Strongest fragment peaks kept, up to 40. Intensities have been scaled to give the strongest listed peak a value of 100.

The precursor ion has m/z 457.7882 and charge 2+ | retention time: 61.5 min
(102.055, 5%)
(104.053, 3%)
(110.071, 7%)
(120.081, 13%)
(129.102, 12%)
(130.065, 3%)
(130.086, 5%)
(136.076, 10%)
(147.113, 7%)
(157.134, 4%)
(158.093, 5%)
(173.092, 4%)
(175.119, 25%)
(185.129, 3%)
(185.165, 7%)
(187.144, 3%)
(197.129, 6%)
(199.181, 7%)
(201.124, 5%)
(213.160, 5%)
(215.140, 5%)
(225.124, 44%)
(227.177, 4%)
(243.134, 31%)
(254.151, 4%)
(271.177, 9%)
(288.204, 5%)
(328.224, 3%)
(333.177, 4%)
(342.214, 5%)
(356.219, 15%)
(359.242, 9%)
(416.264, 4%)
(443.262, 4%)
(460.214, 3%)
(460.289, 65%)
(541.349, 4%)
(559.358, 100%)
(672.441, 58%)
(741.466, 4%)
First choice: (ac)-SILVTAIR
Reliability: 0.50
Alternative assignments: (ac)-SLIVTAIR (0.50)
Measured neutral mass: 913.562 Da
Peaks accounted for for the leading candidate: 102.06 is a_1, 157.13 is int AI-28, 158.09 is y_1-17, 173.09 is int TA, 175.12 is y_1, 185.13 is int AI, 185.17 is int LV-28, 199.18 is int IL-28, 201.12 is int VT, 213.16 is int LV, 215.14 is a_2, 225.12 is b_2-18, 227.18 is int IL, 243.13 is b_2, 271.18 is y_2-17, 288.20 is y_2, 328.22 is a_3, 342.21 is y_3-17, 356.22 is b_3, 359.24 is y_3, 443.26 is y_4-17, 460.29 is y_4, 541.35 is y_5-18, 559.36 is y_5, 672.44 is y_6

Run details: Recorded for this sample: organism: Pseudodiploria clivosa; material: coral nubbin (tissue with skeleton). Proteins were proteolysed with trypsin. Recorded on Orbitrap Fusion Lumos.